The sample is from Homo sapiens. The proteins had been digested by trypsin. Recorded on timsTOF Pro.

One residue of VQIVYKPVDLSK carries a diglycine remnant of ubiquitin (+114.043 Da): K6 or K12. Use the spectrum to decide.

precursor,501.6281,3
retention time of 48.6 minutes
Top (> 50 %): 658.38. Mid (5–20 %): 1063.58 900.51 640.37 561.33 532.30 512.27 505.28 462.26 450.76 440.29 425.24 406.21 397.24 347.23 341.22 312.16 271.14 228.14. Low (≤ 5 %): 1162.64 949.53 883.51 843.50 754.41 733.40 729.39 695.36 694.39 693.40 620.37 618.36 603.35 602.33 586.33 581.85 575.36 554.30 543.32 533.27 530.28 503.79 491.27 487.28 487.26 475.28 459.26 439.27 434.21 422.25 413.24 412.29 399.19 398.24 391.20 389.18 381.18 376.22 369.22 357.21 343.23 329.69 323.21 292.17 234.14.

So it is K6: VQIVYK[GG]PVDLSK. Looking at y4 at 462.26, y5 at 561.33 and y6 at 658.38, the match is with K6, not with K12.

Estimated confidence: 90%
Labelled peaks: 228.14 -> b2, 234.14 -> y2, 312.16 -> int(PVD), 323.21 -> b3-H2O, 329.69 -> y6²⁺, 341.22 -> b3, 347.23 -> y3, 376.22 -> int(IVY), 406.21 -> int(YK[GG]), 412.29 -> a4, 425.24 -> int(PVDL), 439.27 -> int(K[GG]PV), 440.29 -> b4, 450.76 -> y7²⁺, 462.26 -> y4, 505.28 -> int(VYK[GG]), 512.27 -> int(PVDLS), 532.30 -> y8²⁺, 554.30 -> int(K[GG]PVD), 561.33 -> y5, 575.36 -> a5, 586.33 -> b5-NH3, 602.33 -> int(VYK[GG]P), 603.35 -> b5, 640.37 -> y6-H2O, 658.38 -> y6, 693.40 -> y11-H2O²⁺, 900.51 -> y7, 1063.58 -> y8, 1162.64 -> y9